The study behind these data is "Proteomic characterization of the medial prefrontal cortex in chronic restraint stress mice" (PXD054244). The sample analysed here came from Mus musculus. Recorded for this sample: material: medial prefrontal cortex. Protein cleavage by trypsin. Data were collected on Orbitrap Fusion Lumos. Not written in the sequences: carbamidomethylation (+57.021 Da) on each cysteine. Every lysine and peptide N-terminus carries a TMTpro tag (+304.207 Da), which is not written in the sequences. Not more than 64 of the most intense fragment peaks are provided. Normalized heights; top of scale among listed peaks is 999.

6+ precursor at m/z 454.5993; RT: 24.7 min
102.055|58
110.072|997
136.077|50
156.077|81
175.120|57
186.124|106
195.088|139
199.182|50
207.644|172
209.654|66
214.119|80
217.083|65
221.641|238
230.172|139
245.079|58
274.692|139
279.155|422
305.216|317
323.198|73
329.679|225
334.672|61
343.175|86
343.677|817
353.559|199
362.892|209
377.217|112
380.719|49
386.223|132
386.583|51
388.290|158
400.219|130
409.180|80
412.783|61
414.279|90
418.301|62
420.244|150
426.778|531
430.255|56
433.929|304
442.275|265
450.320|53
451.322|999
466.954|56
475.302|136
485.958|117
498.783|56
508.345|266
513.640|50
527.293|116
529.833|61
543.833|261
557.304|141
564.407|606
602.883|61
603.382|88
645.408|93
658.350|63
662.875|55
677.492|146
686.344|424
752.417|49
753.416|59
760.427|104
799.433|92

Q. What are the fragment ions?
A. 451.322 (y1 +K); 508.345 (y2 +G); 645.408 (y3 +H); 760.427 (y4 +D); 380.719 (y4++); 430.255 (y5++ +V); 498.783 (y6++ +H); 527.293 (y7++ +G); 662.875 (y10++ +GTI); 420.244 (b1 +D); 426.778 (b2++ +K); 475.302 (b3++ +P); 543.833 (b4++ +H); 362.892 (b4+++); 433.929 (b6+++ +VN); 466.954 (b7+++ +V); 485.958 (b8+++ +G); 186.124 (internal VN-CO); 195.088 (internal GH); 214.119 (internal VN); 110.072 (H immonium); 305.216 (whole tag)

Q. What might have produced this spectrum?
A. {"DKPHVNVGTIGHVDHGK": "99%"}